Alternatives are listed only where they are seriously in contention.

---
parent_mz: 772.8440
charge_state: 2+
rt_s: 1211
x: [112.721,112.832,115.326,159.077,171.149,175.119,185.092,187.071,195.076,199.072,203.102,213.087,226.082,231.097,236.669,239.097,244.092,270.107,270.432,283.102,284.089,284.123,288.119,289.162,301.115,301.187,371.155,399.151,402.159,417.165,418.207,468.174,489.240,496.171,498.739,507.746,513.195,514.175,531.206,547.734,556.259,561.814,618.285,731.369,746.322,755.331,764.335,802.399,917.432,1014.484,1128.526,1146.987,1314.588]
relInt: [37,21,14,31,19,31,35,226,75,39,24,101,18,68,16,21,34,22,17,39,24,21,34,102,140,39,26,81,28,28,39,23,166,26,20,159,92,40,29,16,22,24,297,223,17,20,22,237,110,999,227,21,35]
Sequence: ETGENPDAIEAENR (confidence 0.99)
Mods: none
Elemental formula: C61H97N19O28
Calculated mass: 1543.6750 Da
Intensity explained: 88%
Bond coverage: 12 of 13
Source protein: Peptidoglycan glycosyltransferase (Pden_0585, A1AZK3)
Residues: 17-30
Measured neutral mass: 1543.673 Da
Explained peaks: 159.077 (internal-TG) | 175.119 (y1+) | 187.071 (internal-GE) | 203.102 (a2+) | 213.087 (b2-H2O+) | 226.082 (internal-EN-H2O) | 231.097 (b2+) | 244.092 (internal-EN) | 270.107 (b3-H2O+) | 283.102 (internal-GEN-H2O) | 284.123 (internal-PDA) | 288.119 (b3+) | 289.162 (y2+) | 301.115 (internal-GEN) | 399.151 (b4-H2O+) | 402.159 (internal-TGEN) | 417.165 (b4+) | 418.207 (y3+) | 489.240 (y4+) | 498.739 (y9-H2O++) | 507.746 (y9++) | 513.195 (b5-H2O+) | 514.175 (b5-NH3+) | 531.206 (b5+) | 556.259 (y10-NH3++) | 618.285 (y5+) | 731.369 (y6+) | 764.335 (p-NH3++) | 802.399 (y7+) | 917.432 (y8+) | 1014.484 (y9+) | 1128.526 (y10+) | 1314.588 (y12+)

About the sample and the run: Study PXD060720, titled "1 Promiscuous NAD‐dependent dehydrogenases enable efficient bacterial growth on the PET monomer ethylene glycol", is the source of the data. Taxon: Paracoccus denitrificans SD1. The study asks which enzymes let Paracoccus denitrificans grow on the PET monomer ethylene glycol. Label-free whole-cell proteomics compared cells grown on ethylene glycol with cells grown on glyoxylate, and also profiled laboratory-evolved strains grown on ethylene glycol. The sample: material: cells. Cleavage enzyme: trypsin. The measurements used Orbitrap Exploris 480 as the mass spectrometer and HCD for fragmentation.